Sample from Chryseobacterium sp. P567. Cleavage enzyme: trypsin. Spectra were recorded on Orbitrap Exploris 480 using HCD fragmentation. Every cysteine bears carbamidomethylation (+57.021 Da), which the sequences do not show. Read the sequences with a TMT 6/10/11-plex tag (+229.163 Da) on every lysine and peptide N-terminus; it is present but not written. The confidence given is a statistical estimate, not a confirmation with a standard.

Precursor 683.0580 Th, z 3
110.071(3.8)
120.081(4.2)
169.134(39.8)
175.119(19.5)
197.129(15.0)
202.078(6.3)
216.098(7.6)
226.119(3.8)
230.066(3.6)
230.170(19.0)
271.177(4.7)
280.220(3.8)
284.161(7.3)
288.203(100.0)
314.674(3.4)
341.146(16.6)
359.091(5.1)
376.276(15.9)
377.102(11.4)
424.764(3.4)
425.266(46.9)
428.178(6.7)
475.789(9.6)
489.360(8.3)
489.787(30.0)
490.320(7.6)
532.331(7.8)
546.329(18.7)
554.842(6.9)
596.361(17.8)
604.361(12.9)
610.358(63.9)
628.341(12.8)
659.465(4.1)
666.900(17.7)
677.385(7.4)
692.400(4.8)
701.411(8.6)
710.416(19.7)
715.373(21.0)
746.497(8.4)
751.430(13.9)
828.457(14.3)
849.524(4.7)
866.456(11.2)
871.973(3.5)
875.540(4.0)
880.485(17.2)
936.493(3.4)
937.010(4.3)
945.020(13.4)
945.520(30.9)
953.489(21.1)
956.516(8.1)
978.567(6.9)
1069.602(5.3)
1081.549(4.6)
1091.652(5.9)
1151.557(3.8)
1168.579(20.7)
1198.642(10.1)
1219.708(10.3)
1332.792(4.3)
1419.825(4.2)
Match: KFDELQISPQDIR - 99%
Calculated mass: 2046.1515 Da
Mass error: +0.3 ppm
Explained intensity: 60%
Backbone bonds with an ion: 8 of 12
Neutral mass: 2046.152 Da
Stretches of unproven order: K1-D3, P9-D11
Ions assigned:
- y2, 288.20
- b6²⁺, 610.36
- b3²⁺, 425.27
- b4²⁺, 489.79
- y6, 715.37
- b8²⁺, 710.42
- y1, 175.12
- tag ion, 230.17
- b5²⁺, 546.33
- b7²⁺, 666.90
- b11²⁺, 880.49
- int. PQD, 341.15
- y7, 828.46
- y5, 628.34
- b6, 1219.71
- y10, 1198.64
- b8-H2O²⁺, 701.41
- y8, 956.52
- p-NH3³⁺, 677.39
- b4, 978.57
- int. SPQD, 428.18
- b5, 1091.65
- y9, 1069.60
- b3, 849.52
- y2-NH3, 271.18
- b7, 1332.79
- b8, 1419.83
- immonium F, 120.08
- int. PQ, 226.12
- b11-NH3²⁺, 871.97
- y5²⁺, 314.67